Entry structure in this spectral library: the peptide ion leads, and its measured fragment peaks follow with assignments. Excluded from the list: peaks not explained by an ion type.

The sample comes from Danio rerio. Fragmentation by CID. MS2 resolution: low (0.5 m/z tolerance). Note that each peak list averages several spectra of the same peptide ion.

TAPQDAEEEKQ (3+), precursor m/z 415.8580
{275.2, 209} (y2),{292.6, 519} (b6(2+)),{331.8, 124} (y5(2+)),{357.2, 403} (b7(2+)),{398.4, 277} (b4),{404.2, 732} (y3),{405.2, 128} (y3 M+1),{410.0, 424} (parent-H2O(3+)),
{424.8, 143} (y7(2+)),{513.4, 450} (b5),{533.4, 985} (y4),{534.4, 331} (y4 M+1),{537.2, 999} (y9(2+)),{584.4, 271} (b6),{585.4, 124} (b6 M+1),{662.4, 386} (y5),
{663.4, 138} (y5 M+1),{713.4, 179} (b7)
Confidence: very strong, 99%

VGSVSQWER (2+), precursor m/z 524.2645
{175.0, 88} (y1),{226.0, 87} (b3-H2O),{244.0, 95} (b3),{304.2, 90} (y2),{325.2, 228} (b4-H2O),{343.2, 69} (b4),{473.2, 46} (y3-NH3),{490.4, 195} (y3),
{491.4, 73} (y3 M+1),{515.2, 723} (parent-H2O(2+)),{618.4, 126} (y4),{705.4, 999} (y5),{706.4, 292} (y5 M+1),{804.4, 153} (y6),{805.4, 53} (y6 M+1),{891.6, 117} (y7),
{948.6, 66} (y8)
Confidence: very strong, 99%

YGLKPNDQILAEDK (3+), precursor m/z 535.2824
{262.0, 120} (y2),{458.8, 170} (b8(2+)),{462.2, 592} (y4 or b4),{515.4, 249} (b9(2+)),{523.6, 110} (y9(2+)),{529.6, 472} (parent-H2O(3+)),{572.0, 218} (y10(2+) or b10(2+)),{575.4, 999} (y5),
{576.4, 326} (y5 M+1),{635.8, 128} (y11(2+)),{672.0, 103} (b12(2+)),{673.4, 180} (b6),{688.4, 313} (y6),{692.4, 265} (y12(2+)),{788.4, 228} (b7),{789.4, 118} (b7 M+1),
{916.6, 249} (b8)
Confidence: very strong, 99%